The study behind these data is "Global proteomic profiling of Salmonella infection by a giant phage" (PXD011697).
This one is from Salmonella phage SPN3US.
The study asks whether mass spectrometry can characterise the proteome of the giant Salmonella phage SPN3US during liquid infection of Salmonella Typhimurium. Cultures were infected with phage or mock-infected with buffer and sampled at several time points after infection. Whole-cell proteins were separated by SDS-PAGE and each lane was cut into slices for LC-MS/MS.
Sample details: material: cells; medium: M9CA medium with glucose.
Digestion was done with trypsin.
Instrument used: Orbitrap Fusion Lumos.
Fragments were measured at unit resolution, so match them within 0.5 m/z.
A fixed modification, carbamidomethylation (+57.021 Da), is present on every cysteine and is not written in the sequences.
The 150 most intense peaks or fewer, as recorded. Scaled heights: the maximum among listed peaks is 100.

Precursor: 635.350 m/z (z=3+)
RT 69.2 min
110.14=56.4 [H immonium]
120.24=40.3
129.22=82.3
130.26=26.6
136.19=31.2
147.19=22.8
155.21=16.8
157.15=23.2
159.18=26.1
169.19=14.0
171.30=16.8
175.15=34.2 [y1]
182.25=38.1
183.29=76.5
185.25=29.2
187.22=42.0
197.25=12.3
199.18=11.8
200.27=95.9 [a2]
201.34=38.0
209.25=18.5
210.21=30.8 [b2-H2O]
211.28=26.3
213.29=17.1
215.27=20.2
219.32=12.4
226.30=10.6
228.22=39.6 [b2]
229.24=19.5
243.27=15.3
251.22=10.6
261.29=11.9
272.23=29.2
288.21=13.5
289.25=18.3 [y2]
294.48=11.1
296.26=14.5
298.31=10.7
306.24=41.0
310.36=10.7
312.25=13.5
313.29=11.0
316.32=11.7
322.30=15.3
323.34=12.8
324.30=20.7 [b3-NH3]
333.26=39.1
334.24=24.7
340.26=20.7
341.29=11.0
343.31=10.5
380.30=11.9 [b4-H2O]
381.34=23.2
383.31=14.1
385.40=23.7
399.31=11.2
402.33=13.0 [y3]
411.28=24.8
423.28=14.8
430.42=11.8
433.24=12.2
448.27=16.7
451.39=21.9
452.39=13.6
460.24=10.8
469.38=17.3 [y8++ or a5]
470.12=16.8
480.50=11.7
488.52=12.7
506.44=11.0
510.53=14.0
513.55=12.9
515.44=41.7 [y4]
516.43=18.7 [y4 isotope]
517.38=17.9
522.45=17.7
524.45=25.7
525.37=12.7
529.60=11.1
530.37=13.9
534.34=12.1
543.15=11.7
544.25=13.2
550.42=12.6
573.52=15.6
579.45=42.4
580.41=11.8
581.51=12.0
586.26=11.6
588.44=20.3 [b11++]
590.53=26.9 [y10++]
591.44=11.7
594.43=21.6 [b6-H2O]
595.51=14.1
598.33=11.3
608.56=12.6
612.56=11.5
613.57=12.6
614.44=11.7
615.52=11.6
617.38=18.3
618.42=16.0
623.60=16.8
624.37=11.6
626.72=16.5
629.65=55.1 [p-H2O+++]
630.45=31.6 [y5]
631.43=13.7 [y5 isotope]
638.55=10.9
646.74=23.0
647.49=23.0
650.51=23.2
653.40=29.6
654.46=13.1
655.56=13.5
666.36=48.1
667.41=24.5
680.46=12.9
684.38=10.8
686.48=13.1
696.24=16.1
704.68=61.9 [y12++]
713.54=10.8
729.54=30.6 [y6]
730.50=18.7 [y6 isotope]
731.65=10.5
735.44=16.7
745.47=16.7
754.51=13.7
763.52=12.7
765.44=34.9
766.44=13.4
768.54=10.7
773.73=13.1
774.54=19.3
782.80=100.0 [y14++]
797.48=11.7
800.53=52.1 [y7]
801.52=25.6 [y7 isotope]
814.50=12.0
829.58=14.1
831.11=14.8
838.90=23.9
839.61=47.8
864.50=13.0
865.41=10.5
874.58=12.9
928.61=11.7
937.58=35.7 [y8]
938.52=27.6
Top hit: QVIGVDINQHAVDIINR (99%)
Modified residues: none; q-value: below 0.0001; Neutral mass: 1903.028 Da; Residues the ladder does not order: Q1-V2, G4-V5, D6-I7, N8-Q9